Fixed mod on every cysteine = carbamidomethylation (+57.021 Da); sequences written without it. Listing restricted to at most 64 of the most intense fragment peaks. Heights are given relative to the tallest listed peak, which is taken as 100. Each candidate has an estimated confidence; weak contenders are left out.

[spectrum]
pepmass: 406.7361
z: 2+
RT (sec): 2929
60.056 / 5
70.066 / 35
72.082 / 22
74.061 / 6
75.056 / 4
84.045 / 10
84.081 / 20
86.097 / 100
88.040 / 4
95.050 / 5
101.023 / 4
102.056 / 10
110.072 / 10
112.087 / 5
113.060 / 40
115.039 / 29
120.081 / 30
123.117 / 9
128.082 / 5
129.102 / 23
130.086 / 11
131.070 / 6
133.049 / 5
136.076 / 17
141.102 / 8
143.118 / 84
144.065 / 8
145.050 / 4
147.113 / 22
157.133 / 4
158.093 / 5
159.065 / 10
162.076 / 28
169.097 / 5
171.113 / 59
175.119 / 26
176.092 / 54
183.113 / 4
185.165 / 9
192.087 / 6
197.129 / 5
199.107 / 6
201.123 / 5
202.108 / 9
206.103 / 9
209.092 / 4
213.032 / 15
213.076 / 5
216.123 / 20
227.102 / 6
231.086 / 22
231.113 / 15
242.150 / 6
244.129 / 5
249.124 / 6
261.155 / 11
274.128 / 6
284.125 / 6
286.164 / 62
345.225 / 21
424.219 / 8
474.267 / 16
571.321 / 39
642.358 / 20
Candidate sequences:
1. GIAPEGIR	98%
PTMs: none; Elemental formula: C35H61N11O11; Calculated monoisotopic mass: 811.4552 Da; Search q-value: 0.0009; Source protein: Calponin-homology (CH) domain-containing protein (fln-1, U4PBJ9); Protein's organism: Caenorhabditis elegans; Measured neutral mass: 811.458 Da
Interpreted peaks: 70.066 -> P immonium, 84.045 -> E-H2O immonium, 86.097 -> L/I immonium, 102.056 -> E immonium, 112.087 -> R-NH3 immonium, 141.102 -> internal AP-CO, 143.118 -> a2, 158.093 -> y1-NH3, 169.097 -> internal AP, 171.113 -> b2, 175.119 -> y1, 199.107 -> internal PE-CO, 209.092 -> internal PE-H2O, 227.102 -> internal PE, 242.150 -> b3, 284.125 -> internal PEG, 286.164 -> y5++, 345.225 -> y3, 474.267 -> y4, 571.321 -> y5, 642.358 -> y6

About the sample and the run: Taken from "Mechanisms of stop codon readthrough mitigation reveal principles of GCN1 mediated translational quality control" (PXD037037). Species in the dataset: Caenorhabditis elegans and Homo sapiens. The protease here was trypsin. Mass spectrometer Q Exactive HF, fragmentation HCD.